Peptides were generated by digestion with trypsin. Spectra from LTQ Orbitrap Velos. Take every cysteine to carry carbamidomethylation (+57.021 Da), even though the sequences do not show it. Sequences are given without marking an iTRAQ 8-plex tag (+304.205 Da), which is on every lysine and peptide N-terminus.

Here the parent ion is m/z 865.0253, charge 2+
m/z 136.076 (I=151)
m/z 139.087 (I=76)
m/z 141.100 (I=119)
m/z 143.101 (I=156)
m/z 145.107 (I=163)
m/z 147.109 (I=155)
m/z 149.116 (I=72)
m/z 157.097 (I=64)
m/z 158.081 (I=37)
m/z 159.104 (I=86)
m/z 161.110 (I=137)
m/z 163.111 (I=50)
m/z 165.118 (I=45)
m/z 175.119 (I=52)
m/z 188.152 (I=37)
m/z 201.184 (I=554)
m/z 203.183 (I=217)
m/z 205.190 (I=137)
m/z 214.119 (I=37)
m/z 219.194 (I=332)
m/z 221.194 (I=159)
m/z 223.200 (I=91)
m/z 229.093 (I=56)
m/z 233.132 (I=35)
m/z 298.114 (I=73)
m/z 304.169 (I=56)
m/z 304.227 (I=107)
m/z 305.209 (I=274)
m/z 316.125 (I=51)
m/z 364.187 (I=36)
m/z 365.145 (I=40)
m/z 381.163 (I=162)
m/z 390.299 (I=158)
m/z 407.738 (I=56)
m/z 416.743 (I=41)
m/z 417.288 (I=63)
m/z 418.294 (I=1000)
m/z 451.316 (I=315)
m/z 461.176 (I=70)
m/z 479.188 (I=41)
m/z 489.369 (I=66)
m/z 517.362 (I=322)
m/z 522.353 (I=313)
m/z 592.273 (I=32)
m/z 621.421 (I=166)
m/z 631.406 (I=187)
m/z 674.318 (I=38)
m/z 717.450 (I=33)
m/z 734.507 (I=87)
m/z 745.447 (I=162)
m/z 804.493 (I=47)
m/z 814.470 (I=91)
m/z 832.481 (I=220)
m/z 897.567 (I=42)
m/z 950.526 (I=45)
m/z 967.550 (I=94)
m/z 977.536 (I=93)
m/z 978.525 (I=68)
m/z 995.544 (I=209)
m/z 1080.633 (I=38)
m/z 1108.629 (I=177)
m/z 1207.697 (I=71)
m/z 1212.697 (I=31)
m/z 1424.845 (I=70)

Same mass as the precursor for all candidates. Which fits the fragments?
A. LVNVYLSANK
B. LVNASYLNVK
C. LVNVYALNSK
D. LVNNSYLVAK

The answer is LVNNSYLVAK, option D.

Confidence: very high
Fragment matches:
418.294: b1
517.362: b2
451.316: y1
522.353: y2
305.209: whole tag
832.481: b5
995.544: b6
631.406: b3
1108.629: b7
621.421: y3
745.447: b4
390.299: a1
136.076: imm Y
967.550: a6
977.536: b6-H2O
814.470: b5-H2O
734.507: y4
298.114: internal NNS-H2O
1207.697: b8
978.525: b6-NH3
489.369: a2
229.093: internal NN
316.125: internal NNS
897.567: y5
479.188: internal NNSY
365.145: internal NSY
1080.633: y7-H2O
214.119: internal VN
364.187: internal SYL
717.450: a4